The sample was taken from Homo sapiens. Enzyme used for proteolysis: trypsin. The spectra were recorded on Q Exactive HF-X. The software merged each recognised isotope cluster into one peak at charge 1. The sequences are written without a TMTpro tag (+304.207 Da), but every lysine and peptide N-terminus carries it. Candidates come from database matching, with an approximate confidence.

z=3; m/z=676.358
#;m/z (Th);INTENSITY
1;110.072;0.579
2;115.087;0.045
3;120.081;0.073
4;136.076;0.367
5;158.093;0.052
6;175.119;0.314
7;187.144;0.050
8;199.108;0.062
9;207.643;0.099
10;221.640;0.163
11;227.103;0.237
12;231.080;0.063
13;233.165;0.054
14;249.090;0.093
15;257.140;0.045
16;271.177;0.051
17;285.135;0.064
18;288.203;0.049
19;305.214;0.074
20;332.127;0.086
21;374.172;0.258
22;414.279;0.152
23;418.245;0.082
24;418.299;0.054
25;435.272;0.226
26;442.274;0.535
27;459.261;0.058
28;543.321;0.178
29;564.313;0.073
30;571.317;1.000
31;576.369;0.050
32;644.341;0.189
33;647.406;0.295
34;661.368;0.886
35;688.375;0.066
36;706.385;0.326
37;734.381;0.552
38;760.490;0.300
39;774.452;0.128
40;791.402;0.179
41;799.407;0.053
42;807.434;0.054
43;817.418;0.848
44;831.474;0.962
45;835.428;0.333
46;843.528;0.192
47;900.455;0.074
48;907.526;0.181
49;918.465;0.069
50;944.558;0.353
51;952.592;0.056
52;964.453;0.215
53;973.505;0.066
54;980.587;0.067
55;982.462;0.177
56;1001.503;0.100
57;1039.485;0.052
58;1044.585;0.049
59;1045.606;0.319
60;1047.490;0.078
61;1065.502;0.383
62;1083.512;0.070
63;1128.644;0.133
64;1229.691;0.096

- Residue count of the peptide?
  Residues: 14.

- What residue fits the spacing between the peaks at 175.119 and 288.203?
  Delta = 113.084; match: leucine or isoleucine (L/I) (residue mass 113.084).

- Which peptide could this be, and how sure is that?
  HEYTM[Oxidation]TLGLPEFIR
ID confidence: 0.99
Competing matches: none close

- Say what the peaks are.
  {"b2": 571.317, "y7": 831.474, "y5": 661.368, "b4-H2O": 817.418, "imm. H": 110.072, "b3": 734.381, "b1": 442.274, "b6-H2O": 1065.502, "imm. Y": 136.076, "y8": 944.558, "b4": 835.428, "a3": 706.385, "y9": 1045.606, "y1": 175.119, "internal PEF": 374.172, "internal PE": 227.103, "y3": 435.272, "b5-H2O": 964.453, "y5-NH3": 644.341, "a2": 543.321, "b5": 982.462, "b1^2": 221.640, "a1": 414.279, "y10-CH4SO": 1128.644, "y6": 774.452, "y11-CH4SO": 1229.691, "internal TM[Oxidation]": 249.090, "y3-NH3": 418.245, "cleaved tag": 305.214, "imm. F": 120.081, "y4": 564.313, "b6": 1083.512, "b5-CH4SO": 918.465, "internal TM[Oxidation]-H2O": 231.080, "internal PE-CO": 199.108, "a4": 807.434, "y1-NH3": 158.093, "y2-NH3": 271.177, "y2": 288.203}

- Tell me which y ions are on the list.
  y1, y2, y3, y4, y5, y6, y7, y8 and y9.